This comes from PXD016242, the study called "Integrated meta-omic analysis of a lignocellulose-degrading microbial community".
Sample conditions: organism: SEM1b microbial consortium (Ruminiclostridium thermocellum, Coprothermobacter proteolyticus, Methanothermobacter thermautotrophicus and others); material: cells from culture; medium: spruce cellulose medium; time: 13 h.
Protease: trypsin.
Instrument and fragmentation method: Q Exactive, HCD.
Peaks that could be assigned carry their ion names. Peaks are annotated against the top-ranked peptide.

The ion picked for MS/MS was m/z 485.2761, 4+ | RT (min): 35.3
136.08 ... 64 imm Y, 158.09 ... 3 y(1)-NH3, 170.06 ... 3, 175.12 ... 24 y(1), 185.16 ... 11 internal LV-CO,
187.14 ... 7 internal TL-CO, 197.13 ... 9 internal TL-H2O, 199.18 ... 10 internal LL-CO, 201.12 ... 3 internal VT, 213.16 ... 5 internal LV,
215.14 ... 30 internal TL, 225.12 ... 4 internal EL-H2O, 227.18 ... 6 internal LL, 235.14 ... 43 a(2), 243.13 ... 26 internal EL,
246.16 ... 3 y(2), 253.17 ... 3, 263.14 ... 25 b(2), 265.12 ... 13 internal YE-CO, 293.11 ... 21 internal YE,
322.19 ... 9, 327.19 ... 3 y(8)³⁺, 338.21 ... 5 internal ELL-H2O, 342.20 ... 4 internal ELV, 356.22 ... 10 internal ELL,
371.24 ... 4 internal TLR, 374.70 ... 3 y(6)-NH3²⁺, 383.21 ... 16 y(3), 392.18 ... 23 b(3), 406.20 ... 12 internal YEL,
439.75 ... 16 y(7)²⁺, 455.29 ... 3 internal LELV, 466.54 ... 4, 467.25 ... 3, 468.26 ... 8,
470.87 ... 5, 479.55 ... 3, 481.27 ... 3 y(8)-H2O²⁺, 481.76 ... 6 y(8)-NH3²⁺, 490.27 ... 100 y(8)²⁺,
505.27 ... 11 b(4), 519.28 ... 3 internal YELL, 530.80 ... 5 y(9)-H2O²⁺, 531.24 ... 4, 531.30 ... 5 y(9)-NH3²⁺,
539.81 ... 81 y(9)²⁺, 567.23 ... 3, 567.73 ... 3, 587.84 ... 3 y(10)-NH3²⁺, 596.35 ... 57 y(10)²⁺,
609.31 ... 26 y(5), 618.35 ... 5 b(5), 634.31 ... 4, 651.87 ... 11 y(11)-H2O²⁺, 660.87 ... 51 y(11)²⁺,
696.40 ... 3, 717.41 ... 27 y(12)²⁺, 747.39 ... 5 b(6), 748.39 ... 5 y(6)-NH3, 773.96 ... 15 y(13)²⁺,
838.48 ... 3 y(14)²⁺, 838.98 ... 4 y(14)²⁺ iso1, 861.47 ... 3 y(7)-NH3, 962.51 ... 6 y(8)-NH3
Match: VYELLELVTLRPEHAR
Estimated probability: 99%
Could also be: -
Modifications: none
Chemical formula: C88H144N24O25
Bond coverage: 12 of 15
Protein: Oligopeptide transport ATP-binding protein AppF (COPRO5265_0640, B5Y898)
Protein positions: 137-152